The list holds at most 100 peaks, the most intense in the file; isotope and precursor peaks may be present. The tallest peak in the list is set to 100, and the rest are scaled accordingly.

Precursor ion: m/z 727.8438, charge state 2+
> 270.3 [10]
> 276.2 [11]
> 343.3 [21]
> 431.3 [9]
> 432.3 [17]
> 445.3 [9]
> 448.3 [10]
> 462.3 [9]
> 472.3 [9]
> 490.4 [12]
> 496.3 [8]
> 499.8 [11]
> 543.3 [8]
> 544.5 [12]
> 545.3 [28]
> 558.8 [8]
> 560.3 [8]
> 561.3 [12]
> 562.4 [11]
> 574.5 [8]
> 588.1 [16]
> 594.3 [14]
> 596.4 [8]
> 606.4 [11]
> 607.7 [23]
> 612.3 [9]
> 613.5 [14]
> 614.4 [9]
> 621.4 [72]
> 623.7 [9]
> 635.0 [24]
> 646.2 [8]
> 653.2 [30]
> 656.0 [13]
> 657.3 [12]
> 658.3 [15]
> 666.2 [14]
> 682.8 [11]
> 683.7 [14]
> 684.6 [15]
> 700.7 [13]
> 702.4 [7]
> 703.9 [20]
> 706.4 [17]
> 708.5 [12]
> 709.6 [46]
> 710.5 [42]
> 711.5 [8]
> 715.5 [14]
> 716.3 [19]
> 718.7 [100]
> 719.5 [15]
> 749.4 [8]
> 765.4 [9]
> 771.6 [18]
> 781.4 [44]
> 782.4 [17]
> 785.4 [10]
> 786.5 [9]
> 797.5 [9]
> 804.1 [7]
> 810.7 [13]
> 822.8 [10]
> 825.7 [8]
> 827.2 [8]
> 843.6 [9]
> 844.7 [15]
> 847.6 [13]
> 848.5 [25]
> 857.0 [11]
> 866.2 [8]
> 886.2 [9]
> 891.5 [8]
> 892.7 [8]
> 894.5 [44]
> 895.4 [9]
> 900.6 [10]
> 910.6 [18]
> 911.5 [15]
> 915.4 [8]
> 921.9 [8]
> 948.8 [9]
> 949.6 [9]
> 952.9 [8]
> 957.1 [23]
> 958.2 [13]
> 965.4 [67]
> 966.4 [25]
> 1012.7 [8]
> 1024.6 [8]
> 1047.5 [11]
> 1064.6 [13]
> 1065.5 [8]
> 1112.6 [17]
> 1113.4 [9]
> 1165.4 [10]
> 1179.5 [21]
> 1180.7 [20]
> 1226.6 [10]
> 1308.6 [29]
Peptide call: IDNFALQDFDEK
Confidence in the match: confident
PTMs: none
Chemical formula: C65H95N15O23
Precursor mass error: +0.4 ppm
Bond coverage: 9 of 11
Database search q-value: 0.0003
Neutral mass: 1453.673 Da
Matched peaks: y2 (276.2) | b3 (343.3) | a4 (462.3) | b4-18 (472.3) | b4 (490.4) | b5-18 (543.3) | b5 (561.3) | y5 (653.2) | precursor-18(2+) (718.7) | y6 (781.4) | y6 13C (782.4) | y7 (894.5) | y7 13C (895.4) | y8 (965.4) | y8 13C (966.4) | b9-17 (1047.5) | b9 (1064.6) | b9 13C (1065.5) | y9 (1112.6) | b10 (1179.5) | b10 13C (1180.7) | y10 (1226.6) | b11 (1308.6)

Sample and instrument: Species in the dataset: Bathymodiolus thermophilus and Bathymodiolus azoricus. Sample conditions: material: gill tissue. Enzyme used for proteolysis: trypsin. Fragment tolerance: 0.5 m/z.